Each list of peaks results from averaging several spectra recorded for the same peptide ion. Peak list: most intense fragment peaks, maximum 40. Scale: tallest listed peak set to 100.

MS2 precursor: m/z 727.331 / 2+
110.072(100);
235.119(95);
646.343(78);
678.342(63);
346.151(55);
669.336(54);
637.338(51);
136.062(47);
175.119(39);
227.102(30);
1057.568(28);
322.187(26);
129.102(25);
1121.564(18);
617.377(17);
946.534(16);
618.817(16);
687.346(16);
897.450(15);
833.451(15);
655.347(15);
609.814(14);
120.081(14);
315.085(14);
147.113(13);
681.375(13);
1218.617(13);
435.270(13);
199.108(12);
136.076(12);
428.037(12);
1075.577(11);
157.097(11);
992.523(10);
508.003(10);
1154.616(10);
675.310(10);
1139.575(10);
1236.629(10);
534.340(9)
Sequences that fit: {"H(ph)PELTDM(ox)VIFR": "confident, 99%"}
Modified residues: phosphorylation on H1 and oxidation on M7 | Chemical formula: C61H97N16O21PS | Theoretical neutral mass: 1452.6473 Da | Intensity explained: 44% | Source protein: Isocitrate dehydrogenase [NADP] (icd, P08200) | Protein positions: 143-153 | Organism: Escherichia coli | Residues the ladder does not order: E3-L4, T5-D6
Peaks accounted for:
y1	175.12
y2	322.19
y3	435.27
y4	534.34
y5	681.38
y7	897.45
y9	1139.58
y10	1236.63
y10^2+	618.82
b2	315.09
y5-CH4SO	617.38
y7-CH4SO	833.45
y8-CH4SO	946.53
y8-H2O	992.52
y9-CH4SO	1075.58
y9-H2O	1121.56
y10-H2O	1218.62
y10-H2O^2+	609.81
prec-H3PO4^2+	678.34
imm. H	110.07
imm. F	120.08

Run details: The analysed material came from Escherichia coli. MS/MS fragmentation: HCD.